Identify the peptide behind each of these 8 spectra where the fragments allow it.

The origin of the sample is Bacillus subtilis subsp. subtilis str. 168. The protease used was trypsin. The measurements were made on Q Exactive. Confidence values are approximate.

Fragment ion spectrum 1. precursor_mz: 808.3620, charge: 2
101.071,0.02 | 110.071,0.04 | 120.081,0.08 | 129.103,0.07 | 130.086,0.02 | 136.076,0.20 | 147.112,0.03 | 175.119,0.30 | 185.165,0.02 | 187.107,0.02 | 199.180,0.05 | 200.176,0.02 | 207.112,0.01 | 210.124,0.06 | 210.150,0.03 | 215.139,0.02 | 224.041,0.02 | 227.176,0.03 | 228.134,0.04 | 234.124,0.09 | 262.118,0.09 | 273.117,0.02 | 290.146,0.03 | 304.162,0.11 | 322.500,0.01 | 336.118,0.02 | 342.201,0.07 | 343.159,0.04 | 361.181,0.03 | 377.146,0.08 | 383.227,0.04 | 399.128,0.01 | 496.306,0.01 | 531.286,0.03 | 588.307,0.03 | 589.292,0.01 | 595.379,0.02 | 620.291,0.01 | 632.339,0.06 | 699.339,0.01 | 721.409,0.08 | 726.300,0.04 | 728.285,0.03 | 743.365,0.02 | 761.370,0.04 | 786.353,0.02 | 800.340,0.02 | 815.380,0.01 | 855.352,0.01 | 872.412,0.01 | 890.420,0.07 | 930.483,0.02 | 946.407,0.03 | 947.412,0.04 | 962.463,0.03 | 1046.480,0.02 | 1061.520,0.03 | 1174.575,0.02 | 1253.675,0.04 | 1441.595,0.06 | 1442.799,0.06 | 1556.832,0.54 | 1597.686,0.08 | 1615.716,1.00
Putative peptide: NFDVLDEETGLADR with a sodium ion in place of a proton (+21.982 Da) (unlocalised) (0.90)
Protein: Alkyl hydroperoxide reductase C (ahpC, P80239)
Peak assignments: 175.119 (y1 +R); 290.146 (y2 +D); 361.181 (y3 +A); 531.286 (y5 +GL); 632.339 (y6 +T); 761.370 (y7 +E); 890.420 (y8 +E); 620.291 (y11^2 +VLD[+21.9819]); 262.118 (b2 +NF); 377.146 (b3 +D); 589.292 (b5 +VL); 726.300 (b6 +D[+21.9819]); 855.352 (b7 +E); 1441.595 (b13); 273.117 (y2-NH3); 743.365 (y7-H2O); 872.412 (y8-H2O); 234.124 (a2); 1615.716 (prec); 120.081 (F immonium)

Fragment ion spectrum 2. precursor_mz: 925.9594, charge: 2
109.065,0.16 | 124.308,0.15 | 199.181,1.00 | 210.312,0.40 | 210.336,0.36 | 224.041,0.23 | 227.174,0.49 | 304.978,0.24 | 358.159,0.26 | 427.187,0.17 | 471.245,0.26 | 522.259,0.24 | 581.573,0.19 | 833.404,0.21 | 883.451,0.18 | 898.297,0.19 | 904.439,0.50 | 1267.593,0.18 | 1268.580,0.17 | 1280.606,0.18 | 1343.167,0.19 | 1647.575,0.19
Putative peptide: LLEDLSFEAPDVTME[+14.0157]K (0.35)
Peak assignments: 522.259 (y4); 833.404 (y7 +PDV); 904.439 (y8 +A); 1267.593 (y11 +SFE); 227.174 (b2 +LL); 471.245 (b4 +ED); 199.181 (a2); 358.159 (internal LED)

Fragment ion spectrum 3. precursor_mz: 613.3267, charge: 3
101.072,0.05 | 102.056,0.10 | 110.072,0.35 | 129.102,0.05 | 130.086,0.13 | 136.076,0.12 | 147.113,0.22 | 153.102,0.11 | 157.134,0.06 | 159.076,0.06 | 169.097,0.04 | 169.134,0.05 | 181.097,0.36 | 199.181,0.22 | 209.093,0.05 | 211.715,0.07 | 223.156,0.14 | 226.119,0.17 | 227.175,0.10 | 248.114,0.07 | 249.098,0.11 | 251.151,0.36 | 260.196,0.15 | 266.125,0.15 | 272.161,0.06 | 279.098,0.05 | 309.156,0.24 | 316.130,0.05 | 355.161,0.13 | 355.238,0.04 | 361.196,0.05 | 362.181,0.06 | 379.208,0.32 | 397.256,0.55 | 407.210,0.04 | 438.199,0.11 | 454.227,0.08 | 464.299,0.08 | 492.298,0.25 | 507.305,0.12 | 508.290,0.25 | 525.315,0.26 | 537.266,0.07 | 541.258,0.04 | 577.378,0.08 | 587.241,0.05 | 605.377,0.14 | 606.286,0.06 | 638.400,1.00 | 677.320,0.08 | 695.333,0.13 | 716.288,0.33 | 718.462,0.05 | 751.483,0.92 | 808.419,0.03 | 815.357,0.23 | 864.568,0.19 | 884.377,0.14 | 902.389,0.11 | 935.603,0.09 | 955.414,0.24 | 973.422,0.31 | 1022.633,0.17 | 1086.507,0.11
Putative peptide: DYT[-18.0106]PQEVSAIILEHLK (0.75) / DYTPQE[-18.0106]VSAIILEHLK (0.05)
The site of the modification is ambiguous.
Peak assignments (top candidate): 147.113 (y1 +K); 260.196 (y2 +L); 397.256 (y3 +H); 279.098 (b2 +DY); 587.241 (b5 +T[-18.0106]PQ); 716.288 (b6 +E); 815.357 (b7 +V); 902.389 (b8 +S); 973.422 (b9 +A); 1086.507 (b10 +I); 129.102 (y1-H2O); 130.086 (y1-NH3); 508.290 (y4-H2O); 884.377 (b8-H2O); 955.414 (b9-H2O); 272.161 (internal SAI); 309.156 (internal T[-18.0106]PQ); 355.161 (internal PQE); 438.199 (internal T[-18.0106]PQE); 454.227 (internal PQEV); 541.258 (internal PQEVS); 101.072 (Q immonium); 102.056 (E immonium); 110.072 (H immonium); 136.076 (Y immonium)

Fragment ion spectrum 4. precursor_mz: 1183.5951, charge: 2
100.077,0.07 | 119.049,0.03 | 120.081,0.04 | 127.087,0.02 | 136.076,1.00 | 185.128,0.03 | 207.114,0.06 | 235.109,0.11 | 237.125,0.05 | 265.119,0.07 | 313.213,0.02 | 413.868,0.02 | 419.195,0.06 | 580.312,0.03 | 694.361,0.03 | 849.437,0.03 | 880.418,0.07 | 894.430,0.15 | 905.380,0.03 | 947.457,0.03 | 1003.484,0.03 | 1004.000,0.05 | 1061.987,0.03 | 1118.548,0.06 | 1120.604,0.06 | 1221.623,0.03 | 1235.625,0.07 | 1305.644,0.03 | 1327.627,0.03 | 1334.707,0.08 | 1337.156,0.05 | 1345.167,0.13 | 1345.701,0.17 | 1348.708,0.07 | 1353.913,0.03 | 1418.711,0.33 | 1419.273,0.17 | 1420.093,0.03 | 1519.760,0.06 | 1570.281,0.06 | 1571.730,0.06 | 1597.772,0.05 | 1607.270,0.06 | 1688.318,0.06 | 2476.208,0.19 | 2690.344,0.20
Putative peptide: ALGFGSDQEILDLIGE[+14.0157]NEYLR (0.40)
Peak assignments: 580.312 (y4); 894.430 (y7 +GE[+14.0157]N); 1120.604 (y9 +LI); 1235.625 (y10 +D); 1348.708 (y11 +L); 185.128 (b2 +AL); 120.081 (F immonium); 136.076 (Y immonium)

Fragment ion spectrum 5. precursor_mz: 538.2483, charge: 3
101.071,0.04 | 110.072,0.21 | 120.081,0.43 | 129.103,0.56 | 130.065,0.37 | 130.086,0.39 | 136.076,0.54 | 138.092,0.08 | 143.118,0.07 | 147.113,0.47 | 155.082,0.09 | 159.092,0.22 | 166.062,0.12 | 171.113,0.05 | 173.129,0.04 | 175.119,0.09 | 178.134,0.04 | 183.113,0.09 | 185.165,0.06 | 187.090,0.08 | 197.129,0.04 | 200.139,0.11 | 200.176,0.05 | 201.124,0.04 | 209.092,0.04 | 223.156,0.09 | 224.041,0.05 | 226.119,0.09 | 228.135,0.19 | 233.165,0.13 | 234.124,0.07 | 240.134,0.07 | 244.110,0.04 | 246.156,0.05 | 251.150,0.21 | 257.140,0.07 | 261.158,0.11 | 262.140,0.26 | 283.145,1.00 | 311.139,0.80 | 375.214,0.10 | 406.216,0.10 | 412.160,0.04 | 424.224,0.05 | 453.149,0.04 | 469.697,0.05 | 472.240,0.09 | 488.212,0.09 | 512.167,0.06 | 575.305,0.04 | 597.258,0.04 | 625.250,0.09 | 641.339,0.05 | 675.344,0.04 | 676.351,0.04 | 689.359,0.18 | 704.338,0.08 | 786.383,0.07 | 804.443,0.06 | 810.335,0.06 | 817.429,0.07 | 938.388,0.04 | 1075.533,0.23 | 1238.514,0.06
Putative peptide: DRSEIANQWNLDK with an aluminium ion in place of three protons (+23.958 Da); the site is not settled (0.90)
Protein: Glycerol kinase (glpK, P18157)
Peak assignments: 147.113 (y1 +K); 262.140 (y2 +D); 675.344 (y5 +WNL); 512.167 (b4); 625.250 (b5 +I); 810.335 (b7 +AN); 938.388 (b8 +Q); 469.697 (b8^2); 1238.514 (b10 +WN); 129.103 (y1-H2O); 130.086 (y1-NH3); 472.240 (y4-NH3); 786.383 (y6-NH3); 597.258 (a5); 101.071 (Q immonium); 159.092 (W immonium)

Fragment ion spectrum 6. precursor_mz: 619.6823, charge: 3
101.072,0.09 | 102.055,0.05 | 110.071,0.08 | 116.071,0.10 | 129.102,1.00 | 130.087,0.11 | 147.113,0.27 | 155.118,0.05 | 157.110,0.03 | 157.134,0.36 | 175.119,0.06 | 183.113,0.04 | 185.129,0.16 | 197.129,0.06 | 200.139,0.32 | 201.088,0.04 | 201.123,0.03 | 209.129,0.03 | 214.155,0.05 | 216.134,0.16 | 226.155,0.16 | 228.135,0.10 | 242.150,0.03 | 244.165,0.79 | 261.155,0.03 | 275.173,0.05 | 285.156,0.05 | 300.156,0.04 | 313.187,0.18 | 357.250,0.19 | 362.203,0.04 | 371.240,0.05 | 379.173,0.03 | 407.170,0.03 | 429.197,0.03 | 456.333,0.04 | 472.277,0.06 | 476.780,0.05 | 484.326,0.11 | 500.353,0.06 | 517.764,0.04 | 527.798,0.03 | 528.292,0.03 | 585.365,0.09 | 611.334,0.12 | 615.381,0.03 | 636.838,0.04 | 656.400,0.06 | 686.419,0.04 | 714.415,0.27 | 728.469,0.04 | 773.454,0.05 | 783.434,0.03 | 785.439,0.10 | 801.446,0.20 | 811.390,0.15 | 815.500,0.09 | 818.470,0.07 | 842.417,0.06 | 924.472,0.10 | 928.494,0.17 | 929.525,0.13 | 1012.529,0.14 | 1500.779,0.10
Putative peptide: RTLLTESKE[+14.0157]EAIDLPK (0.85)
Modified residues: methylation on E9
Intensity explained: 57%
Protein: Phosphoglucomutase (pgcA, P18159)
Peak assignments: 147.113 (y1 +K); 244.165 (y2 +P); 357.250 (y3 +L); 472.277 (y4 +D); 656.400 (y6 +AI); 785.439 (y7 +E); 928.494 (y8 +E[+14.0157]); 371.240 (b3 +RTL); 484.326 (b4 +L); 585.365 (b5 +T); 714.415 (b6 +E); 801.446 (b7 +S); 929.525 (b8 +K); 636.838 (b11^2 +E[+14.0157]EA); 1500.779 (b13 +ID); 129.102 (y1-H2O); 130.087 (y1-NH3); 226.155 (y2-H2O); 783.434 (b7-H2O); 527.798 (b9-H2O^2); 528.292 (b9-NH3^2); 686.419 (a6); 773.454 (a7); 300.156 (internal AID); 429.197 (internal EAID); 102.055 (E immonium)

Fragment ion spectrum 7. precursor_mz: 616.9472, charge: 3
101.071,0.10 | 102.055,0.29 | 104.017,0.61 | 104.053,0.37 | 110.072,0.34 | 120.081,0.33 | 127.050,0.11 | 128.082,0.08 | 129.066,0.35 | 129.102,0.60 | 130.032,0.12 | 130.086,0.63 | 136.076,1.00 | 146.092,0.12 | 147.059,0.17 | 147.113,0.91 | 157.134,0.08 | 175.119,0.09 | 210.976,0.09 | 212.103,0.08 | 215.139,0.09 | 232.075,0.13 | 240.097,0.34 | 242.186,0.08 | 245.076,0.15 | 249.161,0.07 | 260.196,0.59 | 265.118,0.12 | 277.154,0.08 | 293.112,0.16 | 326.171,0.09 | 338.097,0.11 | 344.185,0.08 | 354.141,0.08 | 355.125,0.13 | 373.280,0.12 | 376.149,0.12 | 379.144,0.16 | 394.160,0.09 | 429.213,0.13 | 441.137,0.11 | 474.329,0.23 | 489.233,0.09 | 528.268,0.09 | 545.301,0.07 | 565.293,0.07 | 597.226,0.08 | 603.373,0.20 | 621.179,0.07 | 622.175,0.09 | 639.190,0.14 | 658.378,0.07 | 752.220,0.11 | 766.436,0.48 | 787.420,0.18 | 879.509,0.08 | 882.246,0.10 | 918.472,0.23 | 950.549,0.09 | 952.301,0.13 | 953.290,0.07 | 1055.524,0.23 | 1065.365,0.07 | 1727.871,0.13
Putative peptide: QQDENMEALYETIIK + an aluminium ion in place of three protons (+23.958 Da) (site open) (0.90)
Protein: Large ribosomal subunit assembly factor BipA (bipA, O07631)
Peak assignments: 147.113 (y1 +K); 260.196 (y2 +I); 373.280 (y3 +I); 474.329 (y4 +T); 603.373 (y5 +E); 766.436 (y6 +Y); 879.509 (y7 +L); 950.549 (y8 +A); 639.190 (b5); 129.102 (y1-H2O); 130.086 (y1-NH3); 242.186 (y2-H2O); 240.097 (b2-NH3); 621.179 (b5-H2O); 622.175 (b5-NH3); 752.220 (b6-H2O); 882.246 (b7-NH3); 952.301 (b8-H2O); 953.290 (b8-NH3); 101.071 (a1); 215.139 (internal TI); 249.161 (internal LY-CO); 265.118 (internal YE-CO); 277.154 (internal LY); 293.112 (internal YE); 376.149 (internal YET-H2O); 394.160 (internal YET); 102.055 (E immonium); 104.053 (M immonium); 136.076 (Y immonium)

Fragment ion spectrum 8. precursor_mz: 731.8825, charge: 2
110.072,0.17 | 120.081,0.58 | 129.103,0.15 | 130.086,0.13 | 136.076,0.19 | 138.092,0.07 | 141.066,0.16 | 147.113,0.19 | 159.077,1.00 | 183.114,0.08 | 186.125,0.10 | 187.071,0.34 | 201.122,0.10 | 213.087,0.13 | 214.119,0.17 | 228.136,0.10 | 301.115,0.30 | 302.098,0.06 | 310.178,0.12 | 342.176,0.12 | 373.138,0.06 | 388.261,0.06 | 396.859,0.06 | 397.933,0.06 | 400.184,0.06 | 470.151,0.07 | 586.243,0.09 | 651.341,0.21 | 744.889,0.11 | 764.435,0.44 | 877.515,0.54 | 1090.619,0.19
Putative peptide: DAN[+0.9840]ANVILNNLYK (0.95)
Modified residues: deamidation on N3
Intensity explained: 75%
Protein: DNA gyrase subunit A (gyrA, P05653)
Peak assignments: 147.113 (y1 +K); 310.178 (y2 +Y); 651.341 (y5 +NNL); 764.435 (y6 +L); 877.515 (y7 +I); 1090.619 (y9 +NV); 187.071 (b2 +DA); 302.098 (b3 +N[+0.9840]); 373.138 (b4 +A); 586.243 (b6 +NV); 129.103 (y1-H2O); 130.086 (y1-NH3); 470.151 (b5-NH3); 159.077 (a2); 186.125 (internal NV-CO); 214.119 (internal NV); 228.136 (internal LN); 301.115 (internal N[+0.9840]AN); 342.176 (internal LNN); 400.184 (internal N[+0.9840]ANV); 136.076 (Y immonium)